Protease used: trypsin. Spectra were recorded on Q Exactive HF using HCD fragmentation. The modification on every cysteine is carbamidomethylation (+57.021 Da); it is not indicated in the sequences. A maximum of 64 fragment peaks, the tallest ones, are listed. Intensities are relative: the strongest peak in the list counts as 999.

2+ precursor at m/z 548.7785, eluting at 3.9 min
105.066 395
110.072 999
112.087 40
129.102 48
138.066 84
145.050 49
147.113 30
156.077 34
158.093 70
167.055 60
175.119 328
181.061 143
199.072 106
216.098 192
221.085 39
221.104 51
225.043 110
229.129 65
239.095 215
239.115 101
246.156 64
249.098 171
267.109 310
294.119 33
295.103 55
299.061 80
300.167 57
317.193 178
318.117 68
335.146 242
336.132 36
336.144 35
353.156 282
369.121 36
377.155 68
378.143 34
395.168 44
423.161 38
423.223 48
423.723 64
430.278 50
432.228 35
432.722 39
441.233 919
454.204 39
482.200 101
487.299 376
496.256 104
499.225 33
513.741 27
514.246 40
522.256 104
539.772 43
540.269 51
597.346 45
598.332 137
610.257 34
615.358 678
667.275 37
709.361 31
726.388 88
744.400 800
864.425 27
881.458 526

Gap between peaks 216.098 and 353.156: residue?
Spacing 137.058 -> histidine (H), residue mass 137.059.

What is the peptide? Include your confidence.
{"SQHEQGIAAR": 0.99}

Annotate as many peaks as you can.
H immonium (110.072), R-NH3 immonium (112.087), y1-NH3+ (158.093), y1+ (175.119), b2-NH3+ (199.072), b2+ (216.098), y2-NH3+ (229.129), int HE-CO (239.115), y2+ (246.156), int HE-H2O (249.098), int HE (267.109), y3-NH3+ (300.167), y3+ (317.193), b3-H2O+ (335.146), b3-NH3+ (336.132), b3+ (353.156), int QHE-H2O (377.155), int QHE (395.168), y4+ (430.278), y8-H2O++ (432.228), y8-NH3++ (432.722), y8++ (441.233), a4+ (454.204), b4+ (482.200), y5+ (487.299), y9-H2O++ (496.256), prec-H2O++ (539.772), prec-NH3++ (540.269), y6-NH3+ (598.332), b5+ (610.257), y6+ (615.358), b6+ (667.275), y7-H2O+ (726.388), y7+ (744.400), y8-NH3+ (864.425), y8+ (881.458)